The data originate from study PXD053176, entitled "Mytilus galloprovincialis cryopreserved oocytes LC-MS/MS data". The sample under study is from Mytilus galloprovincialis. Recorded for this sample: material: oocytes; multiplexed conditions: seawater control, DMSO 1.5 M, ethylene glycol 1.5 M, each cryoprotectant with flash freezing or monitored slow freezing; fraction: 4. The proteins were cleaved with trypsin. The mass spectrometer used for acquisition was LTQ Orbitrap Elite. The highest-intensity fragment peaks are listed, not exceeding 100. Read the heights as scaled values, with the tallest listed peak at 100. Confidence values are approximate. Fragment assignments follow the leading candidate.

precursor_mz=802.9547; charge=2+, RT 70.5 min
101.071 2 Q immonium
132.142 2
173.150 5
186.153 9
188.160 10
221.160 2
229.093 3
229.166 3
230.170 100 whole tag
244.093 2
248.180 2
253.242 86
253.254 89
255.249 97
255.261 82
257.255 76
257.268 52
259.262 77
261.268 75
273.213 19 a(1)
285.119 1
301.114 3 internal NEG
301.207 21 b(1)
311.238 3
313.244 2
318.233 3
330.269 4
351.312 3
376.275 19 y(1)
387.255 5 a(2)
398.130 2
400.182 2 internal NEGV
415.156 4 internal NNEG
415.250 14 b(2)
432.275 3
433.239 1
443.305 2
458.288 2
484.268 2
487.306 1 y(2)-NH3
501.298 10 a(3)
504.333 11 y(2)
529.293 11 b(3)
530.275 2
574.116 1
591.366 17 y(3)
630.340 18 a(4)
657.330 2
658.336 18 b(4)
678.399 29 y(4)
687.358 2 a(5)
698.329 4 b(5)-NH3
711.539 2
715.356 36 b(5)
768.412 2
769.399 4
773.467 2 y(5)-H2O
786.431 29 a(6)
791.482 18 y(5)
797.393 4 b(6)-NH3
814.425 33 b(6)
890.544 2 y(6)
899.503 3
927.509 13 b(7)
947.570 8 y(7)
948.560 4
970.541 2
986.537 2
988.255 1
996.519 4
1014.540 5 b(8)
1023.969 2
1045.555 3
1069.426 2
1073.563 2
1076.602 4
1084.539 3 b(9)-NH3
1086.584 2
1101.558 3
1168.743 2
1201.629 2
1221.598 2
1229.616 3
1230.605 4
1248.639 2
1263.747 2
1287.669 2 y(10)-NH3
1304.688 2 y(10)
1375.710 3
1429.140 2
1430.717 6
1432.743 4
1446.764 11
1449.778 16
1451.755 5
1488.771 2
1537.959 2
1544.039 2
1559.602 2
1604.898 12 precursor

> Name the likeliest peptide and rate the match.
1. (+229.16)-ANNEGVISSQK(+229.16), confident

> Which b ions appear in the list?
b1, b2, b3, b4, b5, b6, b7 and b8.

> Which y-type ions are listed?
y1, y2, y3, y4, y5, y6, y7 and y10.

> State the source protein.
ER membrane protein complex subunit 1 (MGAL_10B057739, A0A8B6GS44), residues 228 to 238; the same sequence is also encoded elsewhere (other genes: 1).

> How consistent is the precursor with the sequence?
The theoretical value, m/z 802.9540, yields a relative error of +0.8 ppm.